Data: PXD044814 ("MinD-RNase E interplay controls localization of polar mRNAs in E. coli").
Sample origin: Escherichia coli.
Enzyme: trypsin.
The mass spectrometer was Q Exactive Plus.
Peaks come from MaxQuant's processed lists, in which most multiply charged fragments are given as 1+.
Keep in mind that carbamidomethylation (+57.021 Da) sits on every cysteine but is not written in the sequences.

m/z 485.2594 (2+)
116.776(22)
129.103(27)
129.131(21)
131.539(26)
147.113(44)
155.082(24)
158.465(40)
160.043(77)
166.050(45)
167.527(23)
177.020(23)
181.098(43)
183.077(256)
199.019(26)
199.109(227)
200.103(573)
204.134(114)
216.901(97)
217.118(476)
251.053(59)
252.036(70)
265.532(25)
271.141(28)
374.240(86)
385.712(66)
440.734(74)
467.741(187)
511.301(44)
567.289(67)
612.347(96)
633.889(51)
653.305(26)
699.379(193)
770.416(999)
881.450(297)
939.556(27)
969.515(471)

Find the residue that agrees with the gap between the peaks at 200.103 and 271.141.
The residue matching the gap of 71.038 is alanine (A), residue mass 71.037.

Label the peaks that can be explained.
{"y(1)": 147.113, "y(2)": 204.134, "y(4)": 374.240, "y(5)": 511.301, "y(6)": 612.347, "y(7)": 699.379, "y(8)": 770.416, "y(8)^2": 385.712, "b(2)": 200.103, "b(3)": 271.141, "b(7)": 653.305, "y(1)-H2O": 129.103, "y(9)-NH3": 881.450, "y(9)-H2O^2": 440.734, "b(2)-NH3": 183.077, "precursor": 969.515}

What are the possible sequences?
AQASTHGIGK (confidence 0.99)